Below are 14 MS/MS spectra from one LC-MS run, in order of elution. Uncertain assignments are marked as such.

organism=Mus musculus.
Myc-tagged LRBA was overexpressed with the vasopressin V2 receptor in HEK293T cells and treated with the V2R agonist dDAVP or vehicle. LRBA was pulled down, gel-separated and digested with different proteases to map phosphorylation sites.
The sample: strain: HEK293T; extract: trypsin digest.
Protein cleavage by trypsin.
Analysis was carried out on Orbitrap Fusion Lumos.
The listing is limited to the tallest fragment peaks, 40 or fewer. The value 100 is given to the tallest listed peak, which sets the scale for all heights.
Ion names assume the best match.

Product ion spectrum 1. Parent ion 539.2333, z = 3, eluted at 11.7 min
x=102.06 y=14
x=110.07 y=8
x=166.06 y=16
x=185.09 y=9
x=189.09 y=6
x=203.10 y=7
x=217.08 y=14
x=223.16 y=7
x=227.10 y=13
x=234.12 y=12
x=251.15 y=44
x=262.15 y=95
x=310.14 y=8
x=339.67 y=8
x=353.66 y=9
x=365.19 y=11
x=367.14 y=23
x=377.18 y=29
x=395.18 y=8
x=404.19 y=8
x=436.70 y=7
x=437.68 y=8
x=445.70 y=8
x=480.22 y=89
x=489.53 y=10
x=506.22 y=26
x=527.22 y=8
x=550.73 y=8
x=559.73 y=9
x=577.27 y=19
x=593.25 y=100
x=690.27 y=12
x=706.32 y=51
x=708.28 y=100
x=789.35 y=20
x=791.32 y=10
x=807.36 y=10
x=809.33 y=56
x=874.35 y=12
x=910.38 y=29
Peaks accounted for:
y2 +SR 262.15
y3 +D 377.18
y4 +E 506.22
y5 +S 593.25
y6 +D 708.28
y7 +T 809.33
y8 +T 910.38
b2 +IH 251.15
b3 +N 365.19
b4 +D 480.22
b5 +P 577.27
b6 +E 706.32
b6++ 353.66
b7 +T 807.36
b7++ 404.19
y6-H2O 690.27
y7-H2O 791.32
y10-H2O++ 559.73
b7-H2O 789.35
b7-H2O++ 395.18
b8-H2O++ 445.70
a2 223.16
int TT-H2O 185.09
int TD-CO 189.09
int TT 203.10
int TD 217.08
int PE 227.10
int HND 367.14
Imm-E 102.06
Imm-H 110.07
Top candidate: IHNDPETTDSEDSR
Match confidence: 99%
Competing matches: -
Neutral mass: 1614.678 Da
Stretches of unproven order: I1-H2, S13-R14

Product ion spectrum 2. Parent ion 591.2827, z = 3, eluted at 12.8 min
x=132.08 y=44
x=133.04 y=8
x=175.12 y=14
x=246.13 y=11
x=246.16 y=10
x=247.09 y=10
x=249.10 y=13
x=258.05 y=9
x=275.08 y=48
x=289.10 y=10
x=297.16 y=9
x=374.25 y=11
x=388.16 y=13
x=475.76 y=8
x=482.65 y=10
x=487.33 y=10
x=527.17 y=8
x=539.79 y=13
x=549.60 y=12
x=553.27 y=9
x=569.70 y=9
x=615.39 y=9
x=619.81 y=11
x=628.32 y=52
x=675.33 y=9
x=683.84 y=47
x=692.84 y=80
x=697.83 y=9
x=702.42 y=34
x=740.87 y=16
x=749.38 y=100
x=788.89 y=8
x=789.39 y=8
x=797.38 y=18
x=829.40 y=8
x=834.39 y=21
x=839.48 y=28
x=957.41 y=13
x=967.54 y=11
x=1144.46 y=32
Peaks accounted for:
y1 +R 175.12
y2 +A 246.16
y3 +K 374.25
y4 +L 487.33
y5 +Q 615.39
y6 +S 702.42
y7 +H 839.48
y8 +Q 967.54
y10++ +C[+57.0215]Q 628.32
y11++ +E 692.84
y12++ +L 749.38
y13++ +C[+57.0215] 829.40
y13+++ 553.27
b2 +NC[+57.0215] 275.08
b3 +L 388.16
y8-NH3++ 475.76
y9-NH3++ 539.79
y11-H2O++ 683.84
y12-NH3++ 740.87
b2-NH3 258.05
a2 247.09
int C[+57.0215]Q 289.10
Imm-C(cam) 133.04
Top candidate: NC[+57.0215]LEC[+57.0215]QQHSQLKAR
Match confidence: 99%
Competing matches: -
Neutral mass: 1770.826 Da
Stretches of unproven order: C5-Q6

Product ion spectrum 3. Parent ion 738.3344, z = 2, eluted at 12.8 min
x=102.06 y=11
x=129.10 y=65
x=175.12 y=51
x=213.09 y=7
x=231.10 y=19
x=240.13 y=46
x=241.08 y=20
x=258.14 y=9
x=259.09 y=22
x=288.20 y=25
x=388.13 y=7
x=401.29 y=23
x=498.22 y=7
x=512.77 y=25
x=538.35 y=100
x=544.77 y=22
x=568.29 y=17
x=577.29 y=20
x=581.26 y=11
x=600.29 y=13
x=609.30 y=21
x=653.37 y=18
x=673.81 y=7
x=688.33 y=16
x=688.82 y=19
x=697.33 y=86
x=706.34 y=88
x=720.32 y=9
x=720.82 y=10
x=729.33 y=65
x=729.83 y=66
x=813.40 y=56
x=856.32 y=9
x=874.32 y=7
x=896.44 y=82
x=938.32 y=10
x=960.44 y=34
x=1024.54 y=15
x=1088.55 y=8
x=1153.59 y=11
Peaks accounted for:
y1 +R 175.12
y2 +I 288.20
y3 +L 401.29
y4 +H 538.35
y5 +D 653.37
y6 +C[+57.0215] 813.40
y7 +M[+15.9949] 960.44
y8++ +K 544.77
y9++ +E 609.30
y10++ +E 673.81
b2 +EE 259.09
b3 +E 388.13
b7 938.32
y7-CH4SO 896.44
y8-CH4SO 1024.54
y8-CH4SO++ 512.77
y9-CH4SO++ 577.29
y9-H2O++ 600.29
b2-H2O 241.08
b4-H2O 498.22
b7-CH4SO 874.32
a1 102.06
a2 231.10
precursor-CH4SO++ 706.34
precursor-H2O++ 729.33
int EK-H2O 240.13
int EK 258.14
precursor-H2O++ isotope 729.83
Top candidate: EEEKM[+15.9949]C[+57.0215]DHLIR
Match confidence: 99%
Competing matches: -
Neutral mass: 1474.654 Da
Stretches of unproven order: none

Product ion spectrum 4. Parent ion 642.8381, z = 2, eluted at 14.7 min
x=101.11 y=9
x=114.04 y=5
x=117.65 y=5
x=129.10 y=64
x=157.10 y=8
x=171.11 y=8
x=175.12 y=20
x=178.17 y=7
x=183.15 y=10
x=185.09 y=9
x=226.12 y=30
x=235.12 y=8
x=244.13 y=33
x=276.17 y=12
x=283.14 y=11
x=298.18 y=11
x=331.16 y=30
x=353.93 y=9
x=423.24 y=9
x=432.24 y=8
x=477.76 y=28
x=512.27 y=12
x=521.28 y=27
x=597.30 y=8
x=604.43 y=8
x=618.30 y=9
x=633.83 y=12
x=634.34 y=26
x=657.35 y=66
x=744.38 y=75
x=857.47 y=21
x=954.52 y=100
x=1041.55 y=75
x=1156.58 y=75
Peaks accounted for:
y1 +R 175.12
y2 +T 276.17
y3 +F 423.24
y5 +PH 657.35
y6 +S 744.38
y7 +I 857.47
y8 +P 954.52
y8++ 477.76
y9 +S 1041.55
y9++ 521.28
y10 +D 1156.58
b2 +KD 244.13
b3 +S 331.16
y9-H2O++ 512.27
b2-H2O 226.12
a1 101.11
precursor-H2O++ 633.83
int SP-CO 157.10
int SP 185.09
int PH 235.12
int SPI 298.18
Top candidate: KDSPISPHFTR
Match confidence: 99%
Competing matches: -
Neutral mass: 1283.662 Da
Stretches of unproven order: P7-H8

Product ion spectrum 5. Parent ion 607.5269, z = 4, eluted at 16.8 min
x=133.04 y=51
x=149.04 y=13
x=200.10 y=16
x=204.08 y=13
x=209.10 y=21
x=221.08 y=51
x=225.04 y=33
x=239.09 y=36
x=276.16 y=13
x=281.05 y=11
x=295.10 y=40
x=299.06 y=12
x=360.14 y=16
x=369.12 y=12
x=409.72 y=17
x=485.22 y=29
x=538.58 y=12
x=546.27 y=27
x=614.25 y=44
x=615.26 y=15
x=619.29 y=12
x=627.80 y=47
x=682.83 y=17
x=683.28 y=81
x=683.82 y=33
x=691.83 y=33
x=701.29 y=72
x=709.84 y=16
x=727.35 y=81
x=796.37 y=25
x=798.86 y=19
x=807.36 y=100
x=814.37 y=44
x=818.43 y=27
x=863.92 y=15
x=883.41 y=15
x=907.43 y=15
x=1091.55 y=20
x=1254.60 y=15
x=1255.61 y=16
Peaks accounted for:
y2 +EK 276.16
y6 818.43
y6++ 409.72
y9 +SAD 1091.55
y9++ 546.27
y10 +Y 1254.60
y10++ 627.80
y11++ +Q 691.83
y12++ +A 727.35
y13++ +C[+57.0215] 807.36
y13+++ 538.58
y14++ +L 863.92
y15++ +S 907.43
b2 +HA 209.10
b4 +EF 485.22
b5 +E 614.25
b6 +S 701.29
b7 +L 814.37
y10-NH3++ 619.29
y11-H2O++ 682.83
y13-NH3++ 798.86
b6-H2O 683.28
b7-H2O 796.37
int AQ 200.10
int C[+57.0215]AQ 360.14
Imm-C(cam) 133.04
y10 isotope 1255.61
Top candidate: HAEFESLC[+57.0215]AQYSADKREEEK
Match confidence: 99%
Competing matches: -
Neutral mass: 2426.078 Da
Stretches of unproven order: H1-A2, E3-F4, S12-D14, K15-E18, E19-K20

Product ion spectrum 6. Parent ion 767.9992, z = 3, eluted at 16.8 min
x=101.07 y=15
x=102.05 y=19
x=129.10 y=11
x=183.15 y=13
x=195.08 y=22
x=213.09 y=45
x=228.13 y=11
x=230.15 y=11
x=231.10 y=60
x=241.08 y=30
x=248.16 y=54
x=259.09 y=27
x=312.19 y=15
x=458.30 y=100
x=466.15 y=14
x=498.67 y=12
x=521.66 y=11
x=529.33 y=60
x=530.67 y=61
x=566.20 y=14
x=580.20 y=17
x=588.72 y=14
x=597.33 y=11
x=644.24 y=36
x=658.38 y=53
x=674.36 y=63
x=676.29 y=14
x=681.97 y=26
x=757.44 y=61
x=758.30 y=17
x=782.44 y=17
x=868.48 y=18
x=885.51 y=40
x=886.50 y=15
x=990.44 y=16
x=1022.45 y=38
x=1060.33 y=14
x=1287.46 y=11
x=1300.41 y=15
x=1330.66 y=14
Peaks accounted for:
y2 +TK 248.16
y4 +PI 458.30
y5 +A 529.33
y6 +E 658.38
y7 +V 757.44
y8 +Q 885.51
y12 1330.66
y18++ 1022.45
y18+++ 681.97
b2 +EE 259.09
y1-H2O 129.10
y2-H2O 230.15
y8-NH3 868.48
y18-CH4SO++ 990.44
b2-H2O 241.08
b11-H2O 1300.41
a1 102.05
a2 231.10
int PD 213.09
int VQ 228.13
int PIT 312.19
Imm-Q 101.07
Top candidate: EEPDM[+15.9949]C[+57.0215]GHGC[+57.0215]EVQVEAPITK
Match confidence: 90%
Competing matches: -
Neutral mass: 2300.976 Da
Stretches of unproven order: P3-H8, G9-V12, P17-I18, T19-K20

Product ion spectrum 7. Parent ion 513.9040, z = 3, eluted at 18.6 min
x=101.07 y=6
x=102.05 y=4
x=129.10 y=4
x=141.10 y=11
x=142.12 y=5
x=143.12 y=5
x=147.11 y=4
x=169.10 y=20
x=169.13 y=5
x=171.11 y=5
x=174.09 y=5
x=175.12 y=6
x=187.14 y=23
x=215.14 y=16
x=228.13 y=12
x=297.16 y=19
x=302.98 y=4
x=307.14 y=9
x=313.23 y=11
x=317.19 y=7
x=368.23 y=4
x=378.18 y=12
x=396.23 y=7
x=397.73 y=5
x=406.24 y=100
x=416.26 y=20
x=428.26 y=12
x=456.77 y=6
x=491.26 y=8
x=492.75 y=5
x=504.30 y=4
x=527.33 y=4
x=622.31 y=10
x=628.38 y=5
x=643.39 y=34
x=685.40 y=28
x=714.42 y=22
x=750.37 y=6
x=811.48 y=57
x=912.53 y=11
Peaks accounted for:
y1 +K 147.11
y2 +C[+57.0215] 307.14
y3 +A 378.18
y4 +L 491.26
y5 +M 622.31
y6 +Q 750.37
y1-H2O 129.10
b3-H2O 297.16
a2 174.09
Imm-Q 101.07
Imm-E 102.05
Top candidate: NSIAM[+15.9949]QEQMLAC[+57.0215]K
Match confidence: 85%
Competing matches: -
Neutral mass: 1538.690 Da
Stretches of unproven order: N1-E7

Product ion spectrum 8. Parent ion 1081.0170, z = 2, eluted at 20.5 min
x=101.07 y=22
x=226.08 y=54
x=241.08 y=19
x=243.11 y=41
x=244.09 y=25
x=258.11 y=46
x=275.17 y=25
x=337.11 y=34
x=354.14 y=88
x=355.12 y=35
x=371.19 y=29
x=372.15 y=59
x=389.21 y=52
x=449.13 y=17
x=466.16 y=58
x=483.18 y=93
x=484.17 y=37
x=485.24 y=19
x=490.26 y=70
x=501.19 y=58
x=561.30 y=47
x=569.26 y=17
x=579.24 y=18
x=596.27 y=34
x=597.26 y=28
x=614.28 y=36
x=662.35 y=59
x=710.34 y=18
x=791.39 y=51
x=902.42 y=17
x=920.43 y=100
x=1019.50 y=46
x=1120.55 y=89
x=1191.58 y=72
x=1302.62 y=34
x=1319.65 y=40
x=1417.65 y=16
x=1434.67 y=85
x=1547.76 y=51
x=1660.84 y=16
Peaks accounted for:
y3 +GAK 275.17
y4 +N 389.21
y5 +T 490.26
y6 +A 561.30
y7 +T 662.35
y8 +E 791.39
y9 +E 920.43
y10 +V 1019.50
y11 +T 1120.55
y12 +A 1191.58
y13 +Q 1319.65
y14 +D 1434.67
y15 +L 1547.76
y16 +L 1660.84
b2 +EN 244.09
b3 +Q 372.15
b4 +E 501.19
b5 +L 614.28
y9-H2O 902.42
y13-NH3 1302.62
y14-NH3 1417.65
b2-H2O 226.08
b3-H2O 354.14
b3-NH3 355.12
b4-H2O 483.18
b5-H2O 596.27
b5-NH3 597.26
b6-NH3 710.34
int NQ 243.11
int QE 258.11
int QEL 371.19
int NQEL 485.24
Imm-Q 101.07
Top candidate: ENQELLDQATVEETATNGAK
Match confidence: 99%
Competing matches: -
Neutral mass: 2160.019 Da
Stretches of unproven order: E1-N2, G18-K20

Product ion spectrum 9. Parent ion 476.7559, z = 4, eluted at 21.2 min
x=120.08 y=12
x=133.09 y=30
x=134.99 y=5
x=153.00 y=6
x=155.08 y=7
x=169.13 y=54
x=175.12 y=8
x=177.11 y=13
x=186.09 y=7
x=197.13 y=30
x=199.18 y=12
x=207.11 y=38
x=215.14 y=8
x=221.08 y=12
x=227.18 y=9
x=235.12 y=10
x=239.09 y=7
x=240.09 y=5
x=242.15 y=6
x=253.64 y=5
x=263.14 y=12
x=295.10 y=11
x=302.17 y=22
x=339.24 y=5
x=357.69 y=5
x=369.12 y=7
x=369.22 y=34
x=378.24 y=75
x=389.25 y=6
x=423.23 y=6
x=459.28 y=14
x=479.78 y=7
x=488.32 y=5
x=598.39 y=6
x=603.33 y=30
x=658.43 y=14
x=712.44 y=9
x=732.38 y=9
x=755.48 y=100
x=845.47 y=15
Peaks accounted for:
y1 +R 175.12
y3 +PP 369.22
y4++ +H 253.64
y5 +P 603.33
y5++ 302.17
y6 +E 732.38
y7 +I 845.47
y7++ 423.23
y8++ +L 479.78
y6-H2O++ 357.69
a2 207.11
Imm-F 120.08
Top candidate: SFGQTPSQLLIEPHPPR
Match confidence: 90%
Competing matches: -
Neutral mass: 1902.994 Da
Stretches of unproven order: S1-L9

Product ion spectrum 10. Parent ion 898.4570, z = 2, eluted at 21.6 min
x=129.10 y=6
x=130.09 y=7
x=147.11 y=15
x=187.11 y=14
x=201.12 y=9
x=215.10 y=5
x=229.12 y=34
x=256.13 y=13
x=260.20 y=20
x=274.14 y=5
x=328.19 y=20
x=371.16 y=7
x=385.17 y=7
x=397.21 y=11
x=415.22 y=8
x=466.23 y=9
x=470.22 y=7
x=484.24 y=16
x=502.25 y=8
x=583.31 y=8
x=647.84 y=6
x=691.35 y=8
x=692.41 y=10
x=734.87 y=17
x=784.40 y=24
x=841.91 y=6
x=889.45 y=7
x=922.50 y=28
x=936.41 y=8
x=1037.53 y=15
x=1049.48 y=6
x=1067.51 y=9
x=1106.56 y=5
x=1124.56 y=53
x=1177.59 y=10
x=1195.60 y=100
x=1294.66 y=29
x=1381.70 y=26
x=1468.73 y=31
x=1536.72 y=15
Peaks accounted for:
y1 +K 147.11
y2 +L 260.20
y5 +RFE 692.41
y7 +TE 922.50
y8 +D 1037.53
y9 +S 1124.56
y10 +A 1195.60
y11 +V 1294.66
y11++ 647.84
y12 +S 1381.70
y12++ 691.35
y13 +S 1468.73
y13++ 734.87
y14++ +V 784.40
y15++ +D 841.91
b2 +LD 229.12
b3 +V 328.19
b4 +S 415.22
b5 +S 502.25
b14 1536.72
y1-H2O 129.10
y1-NH3 130.09
y9-H2O 1106.56
y10-H2O 1177.59
b4-H2O 397.21
b5-H2O 484.24
b6-H2O 583.31
a2 201.12
precursor-H2O++ 889.45
int VS 187.11
int DV 215.10
int VSS-H2O 256.13
int VSS 274.14
Top candidate: LDVSSVASDTERFELK
Match confidence: 99%
Competing matches: -
Neutral mass: 1794.899 Da
Stretches of unproven order: T10-E11, R12-E14

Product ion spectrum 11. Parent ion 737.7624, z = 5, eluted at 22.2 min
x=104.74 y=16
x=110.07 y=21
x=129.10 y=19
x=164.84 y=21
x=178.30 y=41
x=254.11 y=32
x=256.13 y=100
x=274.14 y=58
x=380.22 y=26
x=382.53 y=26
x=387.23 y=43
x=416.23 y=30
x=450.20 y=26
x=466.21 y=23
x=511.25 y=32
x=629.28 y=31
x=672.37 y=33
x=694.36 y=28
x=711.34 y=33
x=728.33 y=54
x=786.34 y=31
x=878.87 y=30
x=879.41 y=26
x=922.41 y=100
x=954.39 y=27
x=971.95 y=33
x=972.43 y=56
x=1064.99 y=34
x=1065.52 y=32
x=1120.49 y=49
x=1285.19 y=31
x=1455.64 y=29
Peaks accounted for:
y4 416.23
y12 1120.49
y13++ +H 629.28
y15 +PT 1455.64
y15++ 728.33
y19++ 922.41
y20++ +V 971.95
y22++ +SV 1064.99
b3 +SSV 274.14
b4 +L 387.23
b3-H2O 256.13
Imm-H 110.07
Top candidate: SSVLPSALTTSAPSSAVSVVSSVDPTHASDTGGESPGSR
Match confidence: 60%
Competing matches: -
Neutral mass: 3683.776 Da

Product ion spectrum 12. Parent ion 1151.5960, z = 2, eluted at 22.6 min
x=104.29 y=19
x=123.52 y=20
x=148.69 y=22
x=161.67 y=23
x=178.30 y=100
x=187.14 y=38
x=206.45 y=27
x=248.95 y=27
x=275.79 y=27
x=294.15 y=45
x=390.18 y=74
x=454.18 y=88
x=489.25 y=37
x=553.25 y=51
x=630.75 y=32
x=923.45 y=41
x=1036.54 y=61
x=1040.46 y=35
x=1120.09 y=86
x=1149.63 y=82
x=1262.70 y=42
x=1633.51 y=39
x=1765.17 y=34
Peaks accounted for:
y2 +M[+15.9949]K 294.15
y3 +C[+57.0215] 454.18
y4 +V 553.25
y9 1040.46
b9 923.45
b10 +L 1036.54
b11 +L 1149.63
b12 +I 1262.70
y3-CH4SO 390.18
y4-CH4SO 489.25
a2 187.14
Top candidate: TLLGSHGQELLIEGTSLVC[+57.0215]M[+15.9949]K
Match confidence: 90%
Competing matches: -
Neutral mass: 2301.177 Da
Stretches of unproven order: T1-E9, E13-L17, M20-K21

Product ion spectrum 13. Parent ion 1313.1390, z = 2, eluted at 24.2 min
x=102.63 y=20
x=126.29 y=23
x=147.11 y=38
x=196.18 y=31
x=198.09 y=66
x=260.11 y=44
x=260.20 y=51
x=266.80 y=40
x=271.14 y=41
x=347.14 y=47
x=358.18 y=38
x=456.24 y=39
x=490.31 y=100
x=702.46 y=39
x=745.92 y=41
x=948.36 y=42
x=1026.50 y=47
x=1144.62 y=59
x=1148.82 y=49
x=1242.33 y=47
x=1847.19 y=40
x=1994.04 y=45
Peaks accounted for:
y1 +K 147.11
y2 +L 260.20
y4 +MV 490.31
y6 +VI 702.46
y10 1144.62
b4 347.14
b3-H2O 198.09
int MQ 260.11
int PLM[+15.9949] 358.18
Top candidate: GSAMQASPLM[+15.9949]FTDQAQQDVIMVLK
Match confidence: 85%
Competing matches: -
Neutral mass: 2624.263 Da
Stretches of unproven order: G1-M4, Q5-Q14, A15-D18, V19-I20, M21-V22

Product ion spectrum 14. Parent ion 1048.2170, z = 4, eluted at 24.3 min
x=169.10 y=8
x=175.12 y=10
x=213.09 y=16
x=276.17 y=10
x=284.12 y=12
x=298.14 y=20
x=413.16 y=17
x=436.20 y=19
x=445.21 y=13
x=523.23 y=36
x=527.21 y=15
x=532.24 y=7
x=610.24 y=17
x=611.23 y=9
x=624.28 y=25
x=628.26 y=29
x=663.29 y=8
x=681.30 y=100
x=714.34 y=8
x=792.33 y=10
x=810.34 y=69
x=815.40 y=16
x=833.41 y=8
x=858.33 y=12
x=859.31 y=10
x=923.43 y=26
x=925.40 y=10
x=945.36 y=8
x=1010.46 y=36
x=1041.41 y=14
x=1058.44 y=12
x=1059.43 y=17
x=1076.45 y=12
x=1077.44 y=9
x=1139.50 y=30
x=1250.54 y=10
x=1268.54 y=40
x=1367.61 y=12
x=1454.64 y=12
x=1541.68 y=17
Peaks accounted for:
y1 +R 175.12
y2 +T 276.17
y3 +C[+57.0215] 436.20
y4 +S 523.23
y5 +T 624.28
y6 +G 681.30
y7 +E 810.34
y8 +L 923.43
y9 +S 1010.46
y10 +E 1139.50
y11 +E 1268.54
y12 +V 1367.61
y13 +S 1454.64
y14 +S 1541.68
b11 1076.45
y6-H2O 663.29
y7-H2O 792.33
y11-H2O 1250.54
b2-H2O 213.09
b9-H2O 858.33
b9-NH3 859.31
b10-H2O 945.36
b11-H2O 1058.44
b11-NH3 1059.43
int PA 169.10
int PDA 284.12
int PAE 298.14
int PDAE 413.16
int PAEF 445.21
int PDAEN 527.21
int PAEFS 532.24
int PDAENT 628.26
Top candidate: ETSSDNGNASLPDAENTPAEFSSLTLSSVEESLEGTSC[+57.0215]TR
Match confidence: 90%
Competing matches: -
Neutral mass: 4188.839 Da
Stretches of unproven order: E1-L11, P12-L26